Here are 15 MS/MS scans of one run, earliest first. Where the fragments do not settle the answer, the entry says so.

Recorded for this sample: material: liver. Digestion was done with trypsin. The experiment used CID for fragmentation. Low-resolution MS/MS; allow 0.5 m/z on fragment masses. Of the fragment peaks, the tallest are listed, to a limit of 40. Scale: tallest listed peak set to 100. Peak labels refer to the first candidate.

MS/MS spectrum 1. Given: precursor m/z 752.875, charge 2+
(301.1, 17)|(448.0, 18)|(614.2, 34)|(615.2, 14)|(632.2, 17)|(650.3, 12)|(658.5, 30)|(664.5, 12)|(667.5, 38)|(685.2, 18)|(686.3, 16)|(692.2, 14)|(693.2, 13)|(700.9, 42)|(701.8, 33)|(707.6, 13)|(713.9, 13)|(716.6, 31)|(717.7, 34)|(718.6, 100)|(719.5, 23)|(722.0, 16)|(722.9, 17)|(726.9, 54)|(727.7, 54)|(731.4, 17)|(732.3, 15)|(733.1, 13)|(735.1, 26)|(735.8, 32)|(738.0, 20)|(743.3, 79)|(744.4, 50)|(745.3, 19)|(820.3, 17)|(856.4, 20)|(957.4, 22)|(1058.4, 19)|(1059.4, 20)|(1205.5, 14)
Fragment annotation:
692.2 → y7
820.3 → y8 +Q
685.2 → b5
1058.4 → b9
856.4 → a7
Assignment: [+57.0215]-C[+57.0215]LLQIQASSGENK
Estimated confidence: long shot

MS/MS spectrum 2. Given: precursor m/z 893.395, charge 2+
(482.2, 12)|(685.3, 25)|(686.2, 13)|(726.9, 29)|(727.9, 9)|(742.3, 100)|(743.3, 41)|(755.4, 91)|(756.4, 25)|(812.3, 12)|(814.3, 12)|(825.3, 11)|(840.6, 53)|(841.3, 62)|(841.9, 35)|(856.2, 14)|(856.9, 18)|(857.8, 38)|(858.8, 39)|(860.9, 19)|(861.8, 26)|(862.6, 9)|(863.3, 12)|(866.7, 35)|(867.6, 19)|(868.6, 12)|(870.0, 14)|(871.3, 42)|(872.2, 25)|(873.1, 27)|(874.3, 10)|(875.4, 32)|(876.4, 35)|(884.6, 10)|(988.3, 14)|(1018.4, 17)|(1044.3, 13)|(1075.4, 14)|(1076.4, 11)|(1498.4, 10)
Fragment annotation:
482.2 → y3 +H[+57.0215]IR
742.3 → y5 +PY
871.3 → y6 +E
1018.4 → y7 +F
1075.4 → y8 +G
726.9 → y11++ +GC[+57.0215]C[+57.0215]
755.4 → y12++ +G
1044.3 → b9
1498.4 → b12 +PYH[+57.0215]
743.3 → y5 isotope
872.2 → y6 isotope
1076.4 → y8 isotope
Assignment: YIGGC[+57.0215]C[+57.0215]GFEPYH[+57.0215]IR
Estimated confidence: likely

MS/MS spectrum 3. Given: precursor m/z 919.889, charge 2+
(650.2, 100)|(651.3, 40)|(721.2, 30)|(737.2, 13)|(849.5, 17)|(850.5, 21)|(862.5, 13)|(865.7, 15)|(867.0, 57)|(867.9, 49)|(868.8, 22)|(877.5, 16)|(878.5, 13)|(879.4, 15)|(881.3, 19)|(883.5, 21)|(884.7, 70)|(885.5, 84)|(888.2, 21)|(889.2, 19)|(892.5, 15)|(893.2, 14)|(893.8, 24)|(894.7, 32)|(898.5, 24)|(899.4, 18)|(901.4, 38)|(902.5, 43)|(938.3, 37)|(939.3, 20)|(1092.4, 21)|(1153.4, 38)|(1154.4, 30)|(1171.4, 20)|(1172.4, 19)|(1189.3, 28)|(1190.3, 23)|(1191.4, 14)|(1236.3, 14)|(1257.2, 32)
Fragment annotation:
650.2 → y5
721.2 → y6 +A
881.3 → y7 +C[+57.0215]
938.3 → y8 +G
1153.4 → y10 +SQ
901.4 → b7
1189.3 → b10 +GC[+57.0215]A
1171.4 → b10-H2O
651.3 → y5 isotope
939.3 → y8 isotope
1154.4 → y10 isotope
1172.4 → b10-H2O isotope
1190.3 → b10 isotope
Assignment: FDEFFSQGC[+57.0215]APGYE[+57.0215]K
Estimated confidence: long shot

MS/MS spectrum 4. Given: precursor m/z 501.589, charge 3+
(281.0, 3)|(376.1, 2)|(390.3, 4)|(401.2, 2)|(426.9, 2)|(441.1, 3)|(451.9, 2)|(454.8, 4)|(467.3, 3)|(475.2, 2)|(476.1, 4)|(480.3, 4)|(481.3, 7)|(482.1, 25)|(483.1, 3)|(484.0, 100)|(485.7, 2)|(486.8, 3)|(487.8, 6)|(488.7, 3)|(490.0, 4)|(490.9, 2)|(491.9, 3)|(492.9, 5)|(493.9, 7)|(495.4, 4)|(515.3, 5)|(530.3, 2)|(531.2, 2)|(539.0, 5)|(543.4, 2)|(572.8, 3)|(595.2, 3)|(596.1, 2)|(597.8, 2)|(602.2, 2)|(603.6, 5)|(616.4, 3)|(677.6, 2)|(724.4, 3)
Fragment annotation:
482.1 → y3 +YD[+57.0215]K
595.2 → y4 +I
724.4 → y5 +E
483.1 → y3 isotope
Assignment: FKDIFQEIYD[+57.0215]K
Estimated confidence: long shot

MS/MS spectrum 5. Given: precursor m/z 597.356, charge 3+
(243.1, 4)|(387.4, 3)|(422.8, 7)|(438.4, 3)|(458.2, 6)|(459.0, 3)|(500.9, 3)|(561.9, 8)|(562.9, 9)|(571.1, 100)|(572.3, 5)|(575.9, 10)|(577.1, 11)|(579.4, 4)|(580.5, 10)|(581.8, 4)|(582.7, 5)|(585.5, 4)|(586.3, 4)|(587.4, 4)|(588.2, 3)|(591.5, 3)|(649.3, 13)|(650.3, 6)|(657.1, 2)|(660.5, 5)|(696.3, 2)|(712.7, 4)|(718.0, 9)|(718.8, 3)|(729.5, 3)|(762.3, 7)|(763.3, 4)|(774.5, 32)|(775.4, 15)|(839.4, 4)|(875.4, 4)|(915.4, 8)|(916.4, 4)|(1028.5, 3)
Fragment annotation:
649.3 → y6
762.3 → y7 +L
875.4 → y8 +I
438.4 → y8++
387.4 → b6++
422.8 → b7++ +A
915.4 → b8 +A
458.2 → b8++
1028.5 → b9 +I
571.1 → b10++ +L
650.3 → y6 isotope
763.3 → y7 isotope
916.4 → b8 isotope
Assignment: [+57.0215]-LRYGLLAAILGDKTTK
Estimated confidence: long shot

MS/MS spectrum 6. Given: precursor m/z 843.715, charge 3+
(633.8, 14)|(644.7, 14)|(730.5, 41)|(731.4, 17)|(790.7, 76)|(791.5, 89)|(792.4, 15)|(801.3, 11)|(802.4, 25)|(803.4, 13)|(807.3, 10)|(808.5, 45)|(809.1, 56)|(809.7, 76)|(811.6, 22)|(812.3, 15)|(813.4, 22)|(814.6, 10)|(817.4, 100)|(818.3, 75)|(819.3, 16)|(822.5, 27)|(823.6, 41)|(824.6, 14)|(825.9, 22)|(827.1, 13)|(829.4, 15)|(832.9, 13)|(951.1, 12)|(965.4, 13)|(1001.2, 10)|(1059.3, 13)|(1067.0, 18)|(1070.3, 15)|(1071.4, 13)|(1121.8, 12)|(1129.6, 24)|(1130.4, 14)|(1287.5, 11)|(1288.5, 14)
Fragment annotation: -
Assignment: no reliable match

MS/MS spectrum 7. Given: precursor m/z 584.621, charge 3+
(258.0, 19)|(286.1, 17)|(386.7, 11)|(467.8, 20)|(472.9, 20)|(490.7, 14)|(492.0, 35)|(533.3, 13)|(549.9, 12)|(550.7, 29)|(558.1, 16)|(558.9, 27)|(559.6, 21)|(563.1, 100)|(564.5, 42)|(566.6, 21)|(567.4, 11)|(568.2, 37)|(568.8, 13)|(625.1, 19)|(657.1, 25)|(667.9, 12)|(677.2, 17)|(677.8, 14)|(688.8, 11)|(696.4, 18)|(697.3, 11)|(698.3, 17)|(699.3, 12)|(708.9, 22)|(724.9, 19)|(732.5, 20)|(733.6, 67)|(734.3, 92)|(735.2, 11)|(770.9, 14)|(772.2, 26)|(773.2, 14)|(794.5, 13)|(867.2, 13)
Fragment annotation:
625.1 → y5
772.2 → y6 +F
386.7 → y6++
677.2 → y11++
734.3 → y12++ +I
286.1 → b2 +[+57.0215]-DL
867.2 → b7
490.7 → b8++ +L
564.5 → b9++ +F
794.5 → b13-H2O++
258.0 → a2
773.2 → y6 isotope
Assignment: [+57.0215]-DLISHDELFSDIYK
Estimated confidence: long shot
Not ruled out: D[+57.0215]LISHDELFSDIYK - long shot

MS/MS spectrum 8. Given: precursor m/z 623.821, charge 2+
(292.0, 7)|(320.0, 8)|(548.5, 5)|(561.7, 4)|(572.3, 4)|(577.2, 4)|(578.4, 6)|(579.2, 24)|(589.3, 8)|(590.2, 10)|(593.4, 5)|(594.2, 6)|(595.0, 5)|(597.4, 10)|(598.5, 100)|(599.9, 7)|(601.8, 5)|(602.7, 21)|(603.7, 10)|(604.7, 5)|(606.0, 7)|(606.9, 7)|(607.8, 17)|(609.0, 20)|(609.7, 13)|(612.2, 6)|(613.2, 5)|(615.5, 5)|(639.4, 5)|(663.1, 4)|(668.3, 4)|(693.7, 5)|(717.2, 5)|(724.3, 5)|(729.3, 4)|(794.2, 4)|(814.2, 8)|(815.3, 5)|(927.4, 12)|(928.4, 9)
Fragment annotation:
814.2 → y6
927.4 → y7 +I
320.0 → b2 +[+57.0215]-DF
292.0 → a2
815.3 → y6 isotope
928.4 → y7 isotope
Assignment: [+57.0215]-DFIDYYLIK
Estimated confidence: long shot

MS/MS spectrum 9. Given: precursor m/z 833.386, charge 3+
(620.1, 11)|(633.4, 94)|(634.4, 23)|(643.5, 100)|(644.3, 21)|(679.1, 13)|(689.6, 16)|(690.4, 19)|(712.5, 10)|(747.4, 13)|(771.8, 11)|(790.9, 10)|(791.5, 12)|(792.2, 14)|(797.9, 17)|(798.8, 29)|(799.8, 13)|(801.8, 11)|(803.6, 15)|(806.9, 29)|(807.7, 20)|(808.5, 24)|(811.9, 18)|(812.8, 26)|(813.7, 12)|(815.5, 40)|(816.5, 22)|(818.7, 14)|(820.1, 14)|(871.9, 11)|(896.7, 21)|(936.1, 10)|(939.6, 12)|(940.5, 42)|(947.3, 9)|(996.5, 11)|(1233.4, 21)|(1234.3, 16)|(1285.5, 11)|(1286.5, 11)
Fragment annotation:
679.1 → y6
792.2 → y7 +I
633.4 → y11++
689.6 → y12++ +L
896.7 → y16++
996.5 → y18++ +LS
620.1 → b5
1233.4 → b11
1234.3 → b11 isotope
Assignment: DDEFLSN[+0.9840]GQLLPDNFIAAC[+57.0215]TEK
Estimated confidence: likely
Not ruled out: DDEFLSNGQ[+0.9840]LLPDNFIAAC[+57.0215]TEK - long shot

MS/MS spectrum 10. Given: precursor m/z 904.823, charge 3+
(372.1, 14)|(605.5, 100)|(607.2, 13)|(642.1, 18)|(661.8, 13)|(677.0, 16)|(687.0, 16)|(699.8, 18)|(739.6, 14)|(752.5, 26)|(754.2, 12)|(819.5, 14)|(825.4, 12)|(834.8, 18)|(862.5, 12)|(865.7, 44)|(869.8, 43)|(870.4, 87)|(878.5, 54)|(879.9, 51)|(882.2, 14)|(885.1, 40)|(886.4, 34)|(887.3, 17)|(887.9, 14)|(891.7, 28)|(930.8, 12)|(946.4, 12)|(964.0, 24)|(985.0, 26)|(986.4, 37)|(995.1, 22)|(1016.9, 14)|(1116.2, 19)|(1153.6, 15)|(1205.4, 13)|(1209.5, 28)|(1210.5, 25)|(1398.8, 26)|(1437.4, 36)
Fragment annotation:
642.1 → y6
1209.5 → y11
605.5 → y11++
661.8 → y12++ +I
834.8 → y15++ +M[+57.0215]TG
878.5 → y16++ +S
1116.2 → y20++
886.4 → b8
752.5 → b14++
865.7 → b16++ +PE
687.0 → b13-H2O++
887.3 → b8 isotope
1210.5 → y11 isotope
Assignment: AIALLEQFASM[+57.0215]TGIPEDIIPVAVEK
Estimated confidence: long shot

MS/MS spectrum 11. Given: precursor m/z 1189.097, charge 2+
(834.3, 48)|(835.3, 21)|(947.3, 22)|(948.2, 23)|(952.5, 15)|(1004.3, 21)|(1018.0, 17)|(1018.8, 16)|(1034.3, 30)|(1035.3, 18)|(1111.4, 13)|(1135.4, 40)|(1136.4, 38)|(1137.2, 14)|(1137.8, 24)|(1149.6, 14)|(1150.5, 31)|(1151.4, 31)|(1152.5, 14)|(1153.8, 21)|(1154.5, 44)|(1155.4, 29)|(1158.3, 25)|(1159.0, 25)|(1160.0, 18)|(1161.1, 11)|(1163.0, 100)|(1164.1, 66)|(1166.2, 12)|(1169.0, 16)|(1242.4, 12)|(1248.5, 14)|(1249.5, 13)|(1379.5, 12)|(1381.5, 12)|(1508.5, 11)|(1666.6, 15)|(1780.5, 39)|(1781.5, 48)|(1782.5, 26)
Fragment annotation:
834.3 → y7
947.3 → y8 +L
1034.3 → y9 +S
1135.4 → y10 +T
1248.5 → y11 +I
1379.5 → y12 +M
1508.5 → y13 +Q[+0.9840]
1666.6 → y15 +GT
1780.5 → y16 +N
1004.3 → y18++ +LI
1242.4 → b12
1111.4 → b11-H2O
835.3 → y7 isotope
1035.3 → y9 isotope
1249.5 → y11 isotope
1781.5 → y16 isotope
Assignment: EGLALINGTQ[+0.9840]MITSLGC[+57.0215]EALER
Estimated confidence: toss-up
Not ruled out: EGLALIN[+0.9840]GTQMITSLGC[+57.0215]EALER - long shot

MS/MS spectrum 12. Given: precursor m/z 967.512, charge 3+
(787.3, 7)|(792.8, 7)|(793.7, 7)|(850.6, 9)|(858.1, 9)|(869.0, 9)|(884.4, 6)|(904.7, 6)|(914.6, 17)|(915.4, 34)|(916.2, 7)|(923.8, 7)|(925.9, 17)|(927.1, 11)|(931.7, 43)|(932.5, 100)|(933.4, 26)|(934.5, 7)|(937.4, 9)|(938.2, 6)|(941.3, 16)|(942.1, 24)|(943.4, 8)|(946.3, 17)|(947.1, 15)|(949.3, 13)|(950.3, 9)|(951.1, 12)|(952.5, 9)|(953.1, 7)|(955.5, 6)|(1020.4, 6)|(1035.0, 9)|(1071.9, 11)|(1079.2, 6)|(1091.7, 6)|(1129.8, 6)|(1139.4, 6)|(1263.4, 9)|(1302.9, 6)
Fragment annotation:
792.8 → y15++
850.6 → y16++ +D
Assignment: LLGFGSALLDNVDPNPENFVGAGIIQTK selected as M+1
Estimated confidence: long shot

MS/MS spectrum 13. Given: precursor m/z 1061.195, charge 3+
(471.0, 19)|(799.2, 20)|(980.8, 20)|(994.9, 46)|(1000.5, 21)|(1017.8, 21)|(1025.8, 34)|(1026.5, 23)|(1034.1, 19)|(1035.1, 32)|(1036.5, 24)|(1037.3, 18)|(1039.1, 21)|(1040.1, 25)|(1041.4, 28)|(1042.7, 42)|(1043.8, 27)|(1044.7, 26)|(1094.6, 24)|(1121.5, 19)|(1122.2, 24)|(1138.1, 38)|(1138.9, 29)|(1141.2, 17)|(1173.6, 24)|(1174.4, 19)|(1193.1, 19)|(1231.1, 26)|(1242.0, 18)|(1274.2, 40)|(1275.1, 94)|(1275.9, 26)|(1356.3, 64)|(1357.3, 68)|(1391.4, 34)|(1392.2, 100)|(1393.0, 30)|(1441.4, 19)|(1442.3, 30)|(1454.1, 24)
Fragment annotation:
1094.6 → y19++
1138.1 → y20++ +S
1173.6 → y21++ +A
1231.1 → y22++ +D
1275.1 → y23++ +S
1356.3 → y24++ +Y
1391.4 → y25++ +A
1441.4 → y26++ +V
471.0 → b4
1025.8 → b19++
Assignment: [+57.0215]-DQVAYSDASPFLVLSEASLEDLNSRLER
Estimated confidence: long shot
Not ruled out: D[+57.0215]QVAYSDASPFLVLSEASLEDLNSRLER - long shot

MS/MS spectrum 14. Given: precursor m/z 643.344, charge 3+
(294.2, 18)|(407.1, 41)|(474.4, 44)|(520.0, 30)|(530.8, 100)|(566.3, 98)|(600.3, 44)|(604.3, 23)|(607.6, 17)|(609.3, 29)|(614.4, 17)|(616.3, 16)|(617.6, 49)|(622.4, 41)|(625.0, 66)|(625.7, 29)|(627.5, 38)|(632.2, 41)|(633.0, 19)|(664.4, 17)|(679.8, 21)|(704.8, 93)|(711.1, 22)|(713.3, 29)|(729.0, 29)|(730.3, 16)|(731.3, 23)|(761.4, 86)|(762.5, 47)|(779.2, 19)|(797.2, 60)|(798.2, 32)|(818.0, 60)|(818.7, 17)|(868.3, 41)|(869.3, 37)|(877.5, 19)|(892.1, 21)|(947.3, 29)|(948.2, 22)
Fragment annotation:
407.1 → y3 +LFK
520.0 → y4 +I
797.2 → y6 +NY
868.3 → y7 +A
600.3 → y10++ +FAL
947.3 → b8
474.4 → b8++
530.8 → b9++ +L
566.3 → b10++ +A
704.8 → b12++ +NY
761.4 → b13++ +I
818.0 → b14++ +L
779.2 → y6-H2O
711.1 → b6-H2O
798.2 → y6 isotope
948.2 → b8 isotope
Assignment: [+57.0215]-LDQDTVFALANYILFK
Estimated confidence: long shot
Not ruled out: LDQD[+57.0215]TVFALANYILFK - long shot; LD[+57.0215]QDTVFALANYILFK - long shot

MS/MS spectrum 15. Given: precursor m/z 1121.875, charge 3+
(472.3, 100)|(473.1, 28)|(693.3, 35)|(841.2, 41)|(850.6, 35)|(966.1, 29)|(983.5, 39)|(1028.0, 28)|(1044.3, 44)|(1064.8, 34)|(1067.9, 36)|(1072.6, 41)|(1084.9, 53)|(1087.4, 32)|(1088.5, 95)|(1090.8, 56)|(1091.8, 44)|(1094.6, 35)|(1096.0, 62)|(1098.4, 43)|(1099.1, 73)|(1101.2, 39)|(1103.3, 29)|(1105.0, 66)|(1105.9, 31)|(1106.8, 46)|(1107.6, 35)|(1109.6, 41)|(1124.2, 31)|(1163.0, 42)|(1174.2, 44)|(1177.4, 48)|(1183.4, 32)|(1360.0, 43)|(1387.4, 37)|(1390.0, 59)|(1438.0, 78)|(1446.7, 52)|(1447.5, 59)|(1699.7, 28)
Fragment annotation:
472.3 → y4
1183.4 → y10
1067.9 → y19++
1090.8 → b21++
1446.7 → b27++
473.1 → y4 isotope
Assignment: [+57.0215]-AFAGDIANQLATDAVQIFGGYGFNTEYPVEK
Estimated confidence: long shot
Not ruled out: AFAGDIANQLATDAVQIFGGYGFNTE[+57.0215]YPVEK - long shot